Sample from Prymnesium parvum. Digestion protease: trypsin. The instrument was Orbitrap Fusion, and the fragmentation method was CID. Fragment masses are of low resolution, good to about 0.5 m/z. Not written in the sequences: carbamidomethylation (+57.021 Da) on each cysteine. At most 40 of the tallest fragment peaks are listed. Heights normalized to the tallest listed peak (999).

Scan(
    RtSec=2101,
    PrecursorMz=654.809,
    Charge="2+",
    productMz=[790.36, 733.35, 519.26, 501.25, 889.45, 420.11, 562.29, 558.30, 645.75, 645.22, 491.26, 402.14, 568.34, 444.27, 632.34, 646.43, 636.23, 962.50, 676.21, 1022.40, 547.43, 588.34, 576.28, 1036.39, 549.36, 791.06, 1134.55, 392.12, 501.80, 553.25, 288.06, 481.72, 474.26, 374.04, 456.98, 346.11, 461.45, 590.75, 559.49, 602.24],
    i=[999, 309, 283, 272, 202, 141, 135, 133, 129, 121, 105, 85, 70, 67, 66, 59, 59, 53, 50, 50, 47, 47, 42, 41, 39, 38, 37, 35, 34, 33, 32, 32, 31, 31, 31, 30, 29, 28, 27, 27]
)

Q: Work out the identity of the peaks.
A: y5 at 549.36 | y6 at 636.23 | y7 at 733.35 | y8 at 790.36 | y9 at 889.45 | y10 at 1036.39 | y11(2+) at 562.29 | y12(2+) at 590.75 | b5 at 420.11 | b6 at 519.26 | b7 at 576.28 | b13 at 1134.55 | y4-18 at 474.26 | b5-18 at 402.14 | b6-18 at 501.25 | b7-18 at 558.30 | a5 at 392.12 | a6 at 491.26 | parent-18(2+) at 645.75 | b7-18+i at 559.49

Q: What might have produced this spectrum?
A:
  AGGSFVGPSGSTER (0.99)